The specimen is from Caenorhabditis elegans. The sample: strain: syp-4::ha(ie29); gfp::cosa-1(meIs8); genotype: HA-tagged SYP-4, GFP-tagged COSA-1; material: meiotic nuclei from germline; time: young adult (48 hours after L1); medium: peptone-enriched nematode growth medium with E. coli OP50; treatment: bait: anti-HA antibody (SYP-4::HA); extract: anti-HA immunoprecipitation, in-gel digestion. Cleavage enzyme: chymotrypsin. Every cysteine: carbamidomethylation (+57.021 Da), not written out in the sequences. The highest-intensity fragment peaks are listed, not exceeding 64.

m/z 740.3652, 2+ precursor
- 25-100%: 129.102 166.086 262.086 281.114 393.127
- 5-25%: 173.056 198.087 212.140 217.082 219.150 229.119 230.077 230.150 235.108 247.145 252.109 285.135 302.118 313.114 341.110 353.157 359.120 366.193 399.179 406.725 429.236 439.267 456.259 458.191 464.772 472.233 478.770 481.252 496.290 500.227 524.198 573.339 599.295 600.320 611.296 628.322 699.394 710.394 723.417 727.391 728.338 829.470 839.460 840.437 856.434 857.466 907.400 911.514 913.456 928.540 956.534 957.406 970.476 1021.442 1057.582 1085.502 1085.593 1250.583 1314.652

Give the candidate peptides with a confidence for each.
TKKTNHFVEGGDF, almost certain, 99%

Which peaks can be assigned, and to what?
166.086  y1
212.140  b2-H2O
230.077  int GGD
230.150  b2
281.114  y2
353.157  int TNH
359.120  int EGGD
399.179  int NHF
429.236  b7²⁺
478.770  b8²⁺
481.252  int KTNH
500.227  int TNHF
524.198  y5
573.339  b5
600.320  b11²⁺
710.394  b6
829.470  a7
839.460  b7-H2O
840.437  b7-NH3
857.466  b7
907.400  y8
928.540  a8
956.534  b8
1021.442  y9
1250.583  y11
1314.652  b12

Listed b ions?
b2, b5, b6, b7, b8, b11 and b12.

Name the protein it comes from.
Large ribosomal subunit protein uL30 (rpl-7, O01802), residues 217 to 229.

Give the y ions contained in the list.
y1, y2, y5, y8, y9 and y11.